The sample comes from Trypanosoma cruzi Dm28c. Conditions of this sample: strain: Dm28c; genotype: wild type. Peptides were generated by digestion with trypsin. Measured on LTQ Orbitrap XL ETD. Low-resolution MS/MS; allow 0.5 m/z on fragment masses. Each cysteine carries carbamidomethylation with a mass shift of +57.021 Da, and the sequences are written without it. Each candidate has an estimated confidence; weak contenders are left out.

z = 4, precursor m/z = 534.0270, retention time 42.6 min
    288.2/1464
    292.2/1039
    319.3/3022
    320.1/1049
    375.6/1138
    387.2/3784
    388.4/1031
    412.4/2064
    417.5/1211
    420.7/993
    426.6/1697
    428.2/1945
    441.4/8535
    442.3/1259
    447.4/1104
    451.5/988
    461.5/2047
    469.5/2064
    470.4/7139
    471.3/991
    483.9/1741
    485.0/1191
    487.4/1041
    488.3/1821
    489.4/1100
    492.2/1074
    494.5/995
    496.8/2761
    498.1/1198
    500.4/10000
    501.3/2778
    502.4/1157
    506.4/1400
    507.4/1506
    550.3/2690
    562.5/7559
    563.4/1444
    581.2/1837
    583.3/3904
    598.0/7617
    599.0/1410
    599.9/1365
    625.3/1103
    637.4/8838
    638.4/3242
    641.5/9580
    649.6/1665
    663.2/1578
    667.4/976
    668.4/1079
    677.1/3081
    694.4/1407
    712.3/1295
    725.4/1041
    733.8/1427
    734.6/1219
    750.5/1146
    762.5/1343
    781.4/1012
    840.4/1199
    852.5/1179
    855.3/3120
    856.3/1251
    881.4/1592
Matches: {"LEHGMVNASAAIVQSNLHGGK": "99%"}
Modifications: none
Mass error: -0.4 ppm
Bond coverage: 7 of 20
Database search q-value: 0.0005
From protein: Glycerate kinase (TCDM_06036, V5AXK4)
Position in protein: 305-325
Protein's organism: Trypanosoma cruzi
Identified fragments:
* 641.5 = y13++
* 598.0 = y12++ or b12++
* 562.5 = y11++
* 470.4 = b9++ or y9++
* 677.1 = y14++
* 550.3 = b5-H2O
* 712.3 = y7
* 840.4 = y8
* 852.5 = b8
* 625.3 = y6
* 781.4 = b7
* 667.4 = b6